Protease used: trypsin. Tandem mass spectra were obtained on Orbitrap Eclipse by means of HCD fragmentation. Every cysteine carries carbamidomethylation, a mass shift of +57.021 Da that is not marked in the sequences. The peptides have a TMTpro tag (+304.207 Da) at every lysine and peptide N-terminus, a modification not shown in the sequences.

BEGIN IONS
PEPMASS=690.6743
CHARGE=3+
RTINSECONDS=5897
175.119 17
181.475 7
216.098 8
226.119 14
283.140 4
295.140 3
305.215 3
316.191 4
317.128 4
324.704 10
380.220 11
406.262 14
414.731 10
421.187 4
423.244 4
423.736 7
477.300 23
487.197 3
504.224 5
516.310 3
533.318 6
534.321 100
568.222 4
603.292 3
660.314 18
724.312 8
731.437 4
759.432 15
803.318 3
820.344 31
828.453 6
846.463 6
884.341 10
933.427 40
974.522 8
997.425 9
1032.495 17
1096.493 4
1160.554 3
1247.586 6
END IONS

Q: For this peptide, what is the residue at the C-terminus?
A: Arginine (R)

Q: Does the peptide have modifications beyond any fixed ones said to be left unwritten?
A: Yes, the following: oxidation on M13.

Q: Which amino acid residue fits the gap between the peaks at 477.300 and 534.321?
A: Between the peaks lies a gap of 57.021, matching glycine (G), for which the residue mass is 57.021.

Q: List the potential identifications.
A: TAGPQSQVLCGVM(ox)MDR, probability 95%; TAGPQSQVLCGVMM(ox)DR, probability 5%

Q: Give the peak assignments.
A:
* 175.119 = y1
* 421.187 = y3
* 568.222 = y4
* 724.312 = y6
* 884.341 = y7
* 997.425 = y8
* 1096.493 = y9
* 406.262 = b1
* 477.300 = b2
* 534.321 = b3
* 759.432 = b5
* 846.463 = b6
* 974.522 = b7
* 504.224 = y4-CH4SO
* 603.292 = y5-CH4SO
* 660.314 = y6-CH4SO
* 820.344 = y7-CH4SO
* 933.427 = y8-CH4SO
* 1032.495 = y9-CH4SO
* 1160.554 = y10-CH4SO
* 1247.586 = y11-CH4SO
* 516.310 = b3-H2O
* 828.453 = b6-H2O
* 731.437 = a5
* 216.098 = internal QS
* 226.119 = internal PQ
* 283.140 = internal GPQ
* 317.128 = internal CGV
* 305.215 = cleaved tag

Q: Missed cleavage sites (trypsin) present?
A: Missed cleavages: none.